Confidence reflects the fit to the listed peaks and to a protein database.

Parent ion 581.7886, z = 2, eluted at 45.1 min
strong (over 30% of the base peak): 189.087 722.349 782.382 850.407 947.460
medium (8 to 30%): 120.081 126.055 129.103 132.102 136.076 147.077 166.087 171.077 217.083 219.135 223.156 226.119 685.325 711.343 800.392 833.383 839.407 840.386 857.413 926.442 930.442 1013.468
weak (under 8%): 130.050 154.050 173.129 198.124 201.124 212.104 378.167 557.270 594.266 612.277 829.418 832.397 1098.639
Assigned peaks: 132.102 is y1 +L; 219.135 is y2 +S; 857.413 is b7; 201.124 is y2-18; 612.277 is b5-17; 711.343 is b6-17; 839.407 is b7-18; 840.386 is b7-17; 926.442 is b8-18; 1013.468 is b9-18; 829.418 is a7
Best candidate: QEQRSVESSL
Match confidence: probable, 90%
Modifications: none | Molecular formula: C46H79N15O20 | Precursor error: +0.1 ppm | Explained intensity: 16% | Source protein: Calcium and integrin-binding protein 1 (CIB1, Q99828) | Protein positions: 40-49 | Residues the ladder does not order: Q1-E7

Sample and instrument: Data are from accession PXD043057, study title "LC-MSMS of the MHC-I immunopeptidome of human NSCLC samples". Organism of origin: Homo sapiens. Proteogenomic study of the MHC class I immunopeptidome of primary non-small cell lung cancer tumors, using sample-specific RNA-seq databases to identify MHC I-associated peptides and classify them as mutated or unmutated tumor antigens. All runs are tumor samples from individual patients, some injected twice, with no treatment or control groups. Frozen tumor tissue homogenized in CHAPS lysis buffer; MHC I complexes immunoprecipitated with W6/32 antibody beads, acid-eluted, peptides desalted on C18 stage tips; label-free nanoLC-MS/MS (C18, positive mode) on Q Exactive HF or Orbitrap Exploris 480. Conditions of this sample: material: lung tumor tissue; clinical group: non-small cell lung carcinoma; extract: MHC class I immunoprecipitation (W6/32), eluted peptides. The workflow contained no protease digestion step.